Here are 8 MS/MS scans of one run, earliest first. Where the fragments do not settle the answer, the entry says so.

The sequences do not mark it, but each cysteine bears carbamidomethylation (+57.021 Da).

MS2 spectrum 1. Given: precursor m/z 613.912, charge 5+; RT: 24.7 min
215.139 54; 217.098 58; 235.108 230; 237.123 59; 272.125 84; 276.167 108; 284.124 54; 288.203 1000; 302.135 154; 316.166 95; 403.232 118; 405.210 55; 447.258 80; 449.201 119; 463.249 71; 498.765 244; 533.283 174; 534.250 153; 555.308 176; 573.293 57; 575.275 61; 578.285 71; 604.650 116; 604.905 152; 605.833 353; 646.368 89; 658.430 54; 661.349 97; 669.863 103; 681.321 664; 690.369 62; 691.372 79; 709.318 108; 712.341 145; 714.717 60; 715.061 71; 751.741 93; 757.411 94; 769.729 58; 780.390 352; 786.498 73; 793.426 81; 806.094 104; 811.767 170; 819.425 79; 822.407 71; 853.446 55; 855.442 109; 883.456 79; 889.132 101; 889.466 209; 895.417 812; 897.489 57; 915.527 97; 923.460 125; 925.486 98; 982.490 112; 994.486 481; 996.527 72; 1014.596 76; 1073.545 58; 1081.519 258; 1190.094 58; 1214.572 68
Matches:
1. AEAETMYQIK(+28.03)YEELQTLAGK(+28.03)HGDDLR: leaning, 75%
Annotation:
| m/z | ion |
|---|---|
| 272.125 | b3 |
| 284.124 | internal AET-H2O |
| 288.203 | y2 |
| 302.135 | internal AET |
| 403.232 | y3 |
| 463.249 | y8++ |
| 498.765 | y9++ |
| 555.308 | y10++ |
| 575.275 | y5 |
| 578.285 | internal K(+28.03)YEE |
| 605.833 | y11++ |
| 661.349 | y12-NH3++ |
| 669.863 | y12++ |
| 712.341 | y6 |
| 714.717 | y18+++ |
| 757.411 | y19+++ |
| 811.767 | y20+++ |
| 855.442 | y15++ |
| 889.132 | y22+++ |
| 889.466 | y22+++ M+1 |
| 925.486 | y8 |
| 996.527 | y9 |

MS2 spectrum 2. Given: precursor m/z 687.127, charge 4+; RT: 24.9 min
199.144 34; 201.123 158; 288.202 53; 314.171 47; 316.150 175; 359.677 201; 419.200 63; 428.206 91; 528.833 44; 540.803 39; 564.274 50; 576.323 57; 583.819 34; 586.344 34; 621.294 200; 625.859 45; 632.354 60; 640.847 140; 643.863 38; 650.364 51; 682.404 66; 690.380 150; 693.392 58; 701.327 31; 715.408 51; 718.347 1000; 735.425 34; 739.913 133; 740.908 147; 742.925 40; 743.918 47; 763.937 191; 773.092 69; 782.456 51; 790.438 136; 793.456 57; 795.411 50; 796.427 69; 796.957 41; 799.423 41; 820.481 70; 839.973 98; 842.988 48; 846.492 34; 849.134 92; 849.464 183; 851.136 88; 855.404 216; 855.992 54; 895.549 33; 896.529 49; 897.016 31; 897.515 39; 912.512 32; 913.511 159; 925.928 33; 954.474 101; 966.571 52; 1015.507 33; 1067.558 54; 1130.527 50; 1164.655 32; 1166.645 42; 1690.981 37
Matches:
1. TVDLSSHLAK(+28.03)VTAEVVLVHPGGGSTSR: doubtful, 30%
Annotation:
| m/z | ion |
|---|---|
| 199.144 | internal VV |
| 201.123 | b2 |
| 316.150 | b3 |
| 359.677 | y8++ |
| 419.200 | y9-H2O++ |
| 428.206 | y9++ |
| 540.803 | b10++ |
| 564.274 | y6 |
| 583.819 | y12++ |
| 621.294 | y7 |
| 632.354 | b12-NH3++ |
| 701.327 | y8-NH3 |
| 718.347 | y8 |
| 740.908 | b14++ |
| 773.092 | y23+++ |
| 790.438 | b15++ |
| 839.973 | b16++ |
| 849.134 | y25+++ |
| 849.464 | y25+++ M+1 |
| 855.404 | y9 |
| 954.474 | y10 |
| 1067.558 | y11 |

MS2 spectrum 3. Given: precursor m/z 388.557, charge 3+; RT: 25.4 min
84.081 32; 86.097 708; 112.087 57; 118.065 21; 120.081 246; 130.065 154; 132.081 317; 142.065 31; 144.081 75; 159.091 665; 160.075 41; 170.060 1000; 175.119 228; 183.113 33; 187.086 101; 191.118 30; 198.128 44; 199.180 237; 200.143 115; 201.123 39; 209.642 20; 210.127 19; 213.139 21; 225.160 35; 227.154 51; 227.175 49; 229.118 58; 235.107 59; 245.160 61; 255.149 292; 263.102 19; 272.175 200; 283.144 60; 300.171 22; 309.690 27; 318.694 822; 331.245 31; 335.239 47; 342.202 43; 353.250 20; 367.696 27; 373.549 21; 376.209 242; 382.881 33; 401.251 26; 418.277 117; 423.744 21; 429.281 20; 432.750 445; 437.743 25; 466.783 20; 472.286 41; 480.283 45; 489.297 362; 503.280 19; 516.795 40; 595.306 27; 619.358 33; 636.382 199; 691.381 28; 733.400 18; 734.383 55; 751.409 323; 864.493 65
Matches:
1. WLLDFASK(+28.03)R: fairly confident, 90%
Calculated monoisotopic mass: 1162.6499 Da | Bonds covered: 8 of 8 | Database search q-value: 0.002 | Protein match: Long-chain-fatty-acid--CoA ligase 1 (Acsl1, P41216) | Residues the ladder does not order: none
Annotation:
| m/z | ion |
|---|---|
| 86.097 | imm(L/I) |
| 112.087 | imm(R-NH3) |
| 120.081 | imm(F) |
| 159.091 | imm(W) |
| 175.119 | y1 |
| 199.180 | internal LL-CO |
| 201.123 | internal LD-CO |
| 209.642 | y3++ |
| 227.175 | internal LL |
| 229.118 | internal LD |
| 235.107 | internal DF-CO |
| 245.160 | y4++ |
| 263.102 | internal DF |
| 272.175 | a2 |
| 300.171 | b2 |
| 309.690 | y5-H2O++ |
| 318.694 | y5++ |
| 331.245 | y2 |
| 342.202 | internal LLD |
| 367.696 | y6-NH3++ |
| 376.209 | y6++ |
| 382.881 | prec-NH3+++ |
| 401.251 | y3-NH3 |
| 418.277 | y3 |
| 423.744 | y7-H2O++ |
| 432.750 | y7++ |
| 472.286 | y4-NH3 |
| 480.283 | y8-H2O++ |
| 489.297 | y8++ |
| 619.358 | y5-NH3 |
| 636.382 | y5 |
| 733.400 | y6-H2O |
| 734.383 | y6-NH3 |
| 751.409 | y6 |
| 864.493 | y7 |

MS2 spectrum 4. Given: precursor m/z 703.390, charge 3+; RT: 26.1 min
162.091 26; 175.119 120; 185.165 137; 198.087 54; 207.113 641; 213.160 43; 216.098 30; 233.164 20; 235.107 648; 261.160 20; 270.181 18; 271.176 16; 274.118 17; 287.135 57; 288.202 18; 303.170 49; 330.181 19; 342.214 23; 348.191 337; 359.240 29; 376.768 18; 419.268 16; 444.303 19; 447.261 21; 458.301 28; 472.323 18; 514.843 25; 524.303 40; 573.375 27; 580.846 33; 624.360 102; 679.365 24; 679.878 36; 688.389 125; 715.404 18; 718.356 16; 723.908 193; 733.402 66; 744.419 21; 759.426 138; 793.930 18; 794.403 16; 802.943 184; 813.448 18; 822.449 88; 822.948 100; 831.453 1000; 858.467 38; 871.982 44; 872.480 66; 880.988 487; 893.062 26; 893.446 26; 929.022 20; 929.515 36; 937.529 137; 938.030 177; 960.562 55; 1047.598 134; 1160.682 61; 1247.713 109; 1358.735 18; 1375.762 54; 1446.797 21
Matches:
1. SFLVGSAAQSLSK(+28.03)ACTIAIR: fairly confident, 90%
Calculated monoisotopic mass: 2107.1460 Da | Bonds covered: 16 of 19 | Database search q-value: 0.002 | Residues the ladder does not order: S1-F2, A8-Q9, K13-A14
Annotation:
| m/z | ion |
|---|---|
| 175.119 | y1 |
| 185.165 | internal LV-CO |
| 198.087 | internal QS-H2O |
| 207.113 | a2 |
| 213.160 | internal LV |
| 216.098 | internal QS |
| 233.164 | internal FL-CO |
| 235.107 | b2 |
| 261.160 | internal FL |
| 270.181 | internal LVG |
| 271.176 | y2-NH3 |
| 287.135 | internal AQS |
| 288.202 | y2 |
| 330.181 | b3-H2O |
| 342.214 | y3-NH3 |
| 348.191 | b3 |
| 359.240 | y3 |
| 419.268 | a4 |
| 447.261 | b4 |
| 472.323 | y4 |
| 524.303 | y9++ |
| 573.375 | y5 |
| 580.846 | y10++ |
| 624.360 | y11++ |
| 688.389 | b14++ |
| 723.908 | y13++ |
| 759.426 | y14++ |
| 793.930 | y15-H2O++ |
| 802.943 | y15++ |
| 822.449 | y16-H2O++ |
| 822.948 | y16-NH3++ |
| 831.453 | y16++ |
| 871.982 | y17-H2O++ |
| 872.480 | y17-NH3++ |
| 880.988 | y17++ |
| 929.022 | y18-NH3++ |
| 929.515 | y18-NH3++ M+1 |
| 937.529 | y18++ |
| 938.030 | y18++ M+1 |
| 960.562 | y8 |
| 1047.598 | y9 |
| 1160.682 | y10 |
| 1247.713 | y11 |
| 1358.735 | b14-NH3 |
| 1375.762 | b14 |
| 1446.797 | y13 |

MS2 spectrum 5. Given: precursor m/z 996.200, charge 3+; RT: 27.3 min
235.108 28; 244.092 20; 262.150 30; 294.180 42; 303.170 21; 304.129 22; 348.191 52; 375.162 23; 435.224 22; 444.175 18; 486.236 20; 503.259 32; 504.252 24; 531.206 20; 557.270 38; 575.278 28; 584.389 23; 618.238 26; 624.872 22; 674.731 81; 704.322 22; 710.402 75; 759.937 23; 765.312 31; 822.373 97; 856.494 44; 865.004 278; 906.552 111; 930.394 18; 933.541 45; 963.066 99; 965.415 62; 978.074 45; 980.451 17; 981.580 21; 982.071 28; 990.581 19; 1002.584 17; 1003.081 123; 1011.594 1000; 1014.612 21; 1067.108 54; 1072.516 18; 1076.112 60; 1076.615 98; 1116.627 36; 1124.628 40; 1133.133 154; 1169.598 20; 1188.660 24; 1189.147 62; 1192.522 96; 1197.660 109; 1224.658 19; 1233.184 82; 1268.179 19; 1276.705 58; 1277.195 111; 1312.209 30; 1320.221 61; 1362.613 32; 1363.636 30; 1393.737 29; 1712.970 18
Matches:
1. SLFSSAENEPPVPLVGNWRPPQPVK(+28.03)GR: fairly confident, 85%
Calculated monoisotopic mass: 2985.5825 Da | Bonds covered: 15 of 26 | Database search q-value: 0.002 | Protein match: Carbonic anhydrase 3 (Ca3, P16015) | Residues the ladder does not order: S1-L2, P11-V12, P13-L14, G16-N17, W18-R19, P20-Q22, P23-R27
Annotation:
| m/z | ion |
|---|---|
| 235.108 | internal FS |
| 244.092 | internal EN |
| 294.180 | internal PPV |
| 348.191 | b3 |
| 435.224 | b4 |
| 444.175 | internal AENE |
| 504.252 | b5-H2O |
| 575.278 | b6-H2O |
| 584.389 | y5 |
| 624.872 | y10++ |
| 704.322 | b7-H2O |
| 710.402 | y12++ |
| 759.937 | y13++ |
| 856.494 | y15-NH3++ |
| 865.004 | y15++ |
| 906.552 | y8 |
| 963.066 | y17++ |
| 965.415 | b9 |
| 1003.081 | y18-NH3++ |
| 1011.594 | y18++ |
| 1067.108 | y19-H2O++ |
| 1076.112 | y19++ |
| 1076.615 | y19++ M+1 |
| 1124.628 | y20-NH3++ |
| 1133.133 | y20++ |
| 1188.660 | y21-H2O++ |
| 1189.147 | y21-NH3++ |
| 1197.660 | y21++ |
| 1224.658 | y22-NH3++ |
| 1233.184 | y22++ |
| 1268.179 | y23-NH3++ |
| 1276.705 | y23++ |
| 1320.221 | y24++ |
| 1393.737 | y25++ |

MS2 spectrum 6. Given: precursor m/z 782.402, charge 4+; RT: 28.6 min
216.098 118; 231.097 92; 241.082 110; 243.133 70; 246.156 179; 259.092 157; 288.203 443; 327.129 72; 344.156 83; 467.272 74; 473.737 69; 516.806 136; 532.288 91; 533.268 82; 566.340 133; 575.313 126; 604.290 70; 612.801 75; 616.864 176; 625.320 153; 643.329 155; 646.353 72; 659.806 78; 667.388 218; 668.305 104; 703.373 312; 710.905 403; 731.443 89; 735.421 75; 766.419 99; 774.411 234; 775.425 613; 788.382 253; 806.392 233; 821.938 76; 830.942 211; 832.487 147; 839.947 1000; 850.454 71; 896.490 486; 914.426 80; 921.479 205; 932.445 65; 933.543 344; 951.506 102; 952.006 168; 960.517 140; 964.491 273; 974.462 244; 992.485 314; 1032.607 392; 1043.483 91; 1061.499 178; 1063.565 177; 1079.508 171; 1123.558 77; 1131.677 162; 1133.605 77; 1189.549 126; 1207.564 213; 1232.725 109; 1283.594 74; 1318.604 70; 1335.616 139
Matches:
1. EELDK(+28.03)YWSQQIEESTTVVTTK(+28.03)SAEIR: fairly confident, 85%
Calculated monoisotopic mass: 3125.5768 Da | Bonds covered: 18 of 25 | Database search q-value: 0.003 | Protein match: Keratin, type I cytoskeletal 18 (Krt18, P05784) | Residues the ladder does not order: L3-K5, W7-S8, S22-E24, I25-R26
Annotation:
| m/z | ion |
|---|---|
| 216.098 | internal SQ |
| 231.097 | a2 |
| 241.082 | b2-H2O |
| 243.133 | internal EL |
| 259.092 | b2 |
| 288.203 | y2 |
| 344.156 | internal SQQ |
| 467.272 | y8++ |
| 516.806 | y9++ |
| 566.340 | y10++ |
| 575.313 | y5 |
| 604.290 | b9++ |
| 616.864 | y11++ |
| 625.320 | b5-H2O |
| 643.329 | b5 |
| 659.806 | b10-NH3++ |
| 667.388 | y12++ |
| 710.905 | y13++ |
| 731.443 | y6 |
| 766.419 | y14-H2O++ |
| 774.411 | y20+++ |
| 775.425 | y14++ |
| 788.382 | b6-H2O |
| 806.392 | b6 |
| 830.942 | y15-H2O++ |
| 832.487 | y7 |
| 839.947 | y15++ |
| 896.490 | y16++ |
| 933.543 | y8 |
| 951.506 | y17-H2O++ |
| 952.006 | y17-NH3++ |
| 960.517 | y17++ |
| 974.462 | b7-H2O |
| 1032.607 | y9 |
| 1061.499 | b8-H2O |
| 1079.508 | b8 |
| 1131.677 | y10 |
| 1189.549 | b9-H2O |
| 1207.564 | b9 |
| 1232.725 | y11 |
| 1318.604 | b10-NH3 |
| 1335.616 | b10 |

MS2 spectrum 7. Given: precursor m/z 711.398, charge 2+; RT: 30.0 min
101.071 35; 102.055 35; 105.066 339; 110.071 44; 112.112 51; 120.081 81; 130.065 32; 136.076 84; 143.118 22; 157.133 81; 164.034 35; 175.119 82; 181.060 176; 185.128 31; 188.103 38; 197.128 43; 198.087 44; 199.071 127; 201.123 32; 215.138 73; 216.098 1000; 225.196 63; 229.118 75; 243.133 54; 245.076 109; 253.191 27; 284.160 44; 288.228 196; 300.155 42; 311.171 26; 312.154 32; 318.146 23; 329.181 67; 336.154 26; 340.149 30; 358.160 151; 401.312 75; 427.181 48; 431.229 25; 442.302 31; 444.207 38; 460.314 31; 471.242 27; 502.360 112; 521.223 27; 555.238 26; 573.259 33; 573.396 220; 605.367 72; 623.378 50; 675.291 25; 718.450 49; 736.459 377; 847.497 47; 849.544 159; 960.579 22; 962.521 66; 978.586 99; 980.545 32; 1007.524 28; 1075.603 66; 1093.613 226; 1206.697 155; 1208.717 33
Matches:
1. SQIDELYATIK(+28.03)I: fairly confident, 90%
Calculated monoisotopic mass: 1420.7813 Da | Bonds covered: 9 of 11 | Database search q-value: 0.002 | Protein match: Long-chain-fatty-acid--CoA ligase 1 (Acsl1, P41216) | Residues the ladder does not order: S1-Q2, K11-I12
Annotation:
| m/z | ion |
|---|---|
| 101.071 | imm(Q) |
| 102.055 | imm(E) |
| 136.076 | imm(Y) |
| 188.103 | a2 |
| 197.128 | internal TI-H2O |
| 198.087 | b2-H2O |
| 199.071 | b2-NH3 |
| 201.123 | internal ID-CO |
| 215.138 | internal TI |
| 216.098 | b2 |
| 229.118 | internal ID |
| 243.133 | internal EL |
| 245.076 | internal DE |
| 288.228 | y2 |
| 311.171 | b3-H2O |
| 312.154 | b3-NH3 |
| 318.146 | internal YAT-H2O |
| 329.181 | b3 |
| 336.154 | internal YAT |
| 340.149 | internal IDE-H2O |
| 358.160 | internal IDE |
| 401.312 | y3 |
| 427.181 | b4-NH3 |
| 442.302 | internal ATIK(+28.03) |
| 444.207 | b4 |
| 471.242 | internal IDEL |
| 502.360 | y4 |
| 521.223 | internal DELY |
| 555.238 | b5-H2O |
| 573.396 | y5 |
| 718.450 | y6-H2O |
| 736.459 | y6 |
| 849.544 | y7 |
| 960.579 | y8-H2O |
| 978.586 | y8 |
| 1075.603 | y9-H2O |
| 1093.613 | y9 |
| 1206.697 | y10 |

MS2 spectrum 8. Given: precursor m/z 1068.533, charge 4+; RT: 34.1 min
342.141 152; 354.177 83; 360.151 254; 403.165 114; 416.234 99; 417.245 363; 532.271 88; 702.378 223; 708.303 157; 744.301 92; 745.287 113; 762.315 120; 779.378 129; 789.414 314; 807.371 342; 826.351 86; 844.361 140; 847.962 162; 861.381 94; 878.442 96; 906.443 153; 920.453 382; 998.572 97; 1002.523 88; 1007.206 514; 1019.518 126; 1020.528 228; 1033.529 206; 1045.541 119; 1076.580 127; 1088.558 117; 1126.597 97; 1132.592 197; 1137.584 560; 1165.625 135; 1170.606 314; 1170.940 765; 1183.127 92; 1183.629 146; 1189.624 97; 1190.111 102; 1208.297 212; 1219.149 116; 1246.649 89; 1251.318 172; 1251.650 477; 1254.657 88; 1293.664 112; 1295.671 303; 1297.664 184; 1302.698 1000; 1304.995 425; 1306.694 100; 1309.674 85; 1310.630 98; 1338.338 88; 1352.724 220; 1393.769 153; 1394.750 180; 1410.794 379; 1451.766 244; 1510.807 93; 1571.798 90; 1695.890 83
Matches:
1. GSNTCELVFEDCK(+28.03)VPAANVLSQESK(+28.03)GVYVLMSGLDLER: leaning, 80%
Annotation:
| m/z | ion |
|---|---|
| 342.141 | b4-H2O |
| 354.177 | internal PAAN |
| 360.151 | b4 |
| 403.165 | internal CEL |
| 416.234 | internal CK(+28.03)V |
| 417.245 | y3 |
| 532.271 | y4 |
| 702.378 | y6 |
| 744.301 | b7-H2O |
| 745.287 | b7-NH3 |
| 762.315 | b7 |
| 789.414 | y7 |
| 844.361 | b8-NH3 |
| 847.962 | y15++ |
| 861.381 | b8 |
| 920.453 | y8 |
| 1007.206 | y27+++ |
| 1033.529 | y9 |
| 1045.541 | y28+++ |
| 1076.580 | y19++ |
| 1088.558 | y29+++ |
| 1132.592 | y10 |
| 1137.584 | y30+++ |
| 1170.606 | y31+++ |
| 1170.940 | y31+++ M+1 |
| 1183.127 | y21++ |
| 1183.629 | y21++ M+1 |
| 1208.297 | y32+++ |
| 1251.318 | y33+++ |
| 1251.650 | y33+++ M+1 |
| 1293.664 | y24-H2O++ |
| 1295.671 | y11 |
| 1302.698 | y24++ |
| 1338.338 | y35+++ |
| 1394.750 | y12 |
| 1451.766 | y13 |

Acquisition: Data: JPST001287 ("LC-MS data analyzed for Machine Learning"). Sample organism: Mus musculus. Method study using machine learning to classify true peptide chromatographic peaks versus noise in LC-MS/MS data. Tryptic digests of a single mouse liver were analysed unlabelled for algorithm training and evaluation, and as a 1:1 mixture of light and heavy dimethyl-labelled peptides for a quantitative test. Liver homogenized in phase-transfer surfactant, reduced (TCEP), alkylated (iodoacetamide), digested with trypsin and Lys-C, StageTip C18 desalted; optional light/heavy dimethyl labelling; nanoLC (EASY-nLC 1000, C18) with Q Exactive MS/MS. Experimental condition: strain: C57BL/6; material: liver; health: healthy adult male; extract: tryptic and Lys-C peptides; mix: light and heavy dimethyl-labelled liver digest 1:1. The enzyme used for digestion was trypsin. The measurements were made on Q Exactive.